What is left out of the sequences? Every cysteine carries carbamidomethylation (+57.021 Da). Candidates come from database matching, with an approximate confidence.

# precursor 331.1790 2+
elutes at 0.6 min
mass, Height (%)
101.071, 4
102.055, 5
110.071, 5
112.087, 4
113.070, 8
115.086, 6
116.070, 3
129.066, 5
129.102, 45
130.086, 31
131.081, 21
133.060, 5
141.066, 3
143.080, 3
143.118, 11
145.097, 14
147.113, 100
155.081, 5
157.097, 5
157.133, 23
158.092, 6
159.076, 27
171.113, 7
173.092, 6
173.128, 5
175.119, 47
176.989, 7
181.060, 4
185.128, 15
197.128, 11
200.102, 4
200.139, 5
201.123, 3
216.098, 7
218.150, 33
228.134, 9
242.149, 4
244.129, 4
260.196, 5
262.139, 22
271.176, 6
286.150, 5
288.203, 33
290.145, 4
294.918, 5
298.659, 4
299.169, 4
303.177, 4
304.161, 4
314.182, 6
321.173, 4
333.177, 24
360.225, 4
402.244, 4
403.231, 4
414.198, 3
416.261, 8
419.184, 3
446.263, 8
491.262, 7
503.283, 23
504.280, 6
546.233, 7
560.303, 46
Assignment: TGGLADK
P(correct): 0.99
Could also be: none found
Chemical formula: C27H48N8O11 | From protein: Kinesin-like protein KIF11 (KIF11, P52732) | Protein positions: 54-60 | Neutral mass: 660.343 Da | Order not fixed by the main ion series: none
Ions assigned:
147.11 y(1)
262.14 y(2)
333.18 y(3)
446.26 y(4)
503.28 y(5)
560.30 y(6)
159.08 b(2)
216.10 b(3)
129.10 y(1)-H2O
130.09 y(1)-NH3
244.13 y(2)-H2O
141.07 b(2)-H2O
131.08 a(2)
143.12 internal-GL-CO
157.13 internal-LA-CO
171.11 internal-GL
185.13 internal-LA
228.13 internal-GGL
242.15 internal-GLA
299.17 internal-GGLA

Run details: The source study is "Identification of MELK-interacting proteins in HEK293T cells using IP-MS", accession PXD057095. The sample derives from Homo sapiens. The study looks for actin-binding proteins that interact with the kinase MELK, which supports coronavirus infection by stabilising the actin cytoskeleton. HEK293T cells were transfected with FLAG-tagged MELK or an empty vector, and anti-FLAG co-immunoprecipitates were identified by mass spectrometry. Sample conditions: strain: HEK293T; material: cell lysate; extract: anti-FLAG immunoprecipitate, 3×FLAG peptide eluate; time: 48 h after transfection. Proteins were subjected to digestion with trypsin. For these measurements the instrument was Q Exactive HF and fragmentation was done by HCD.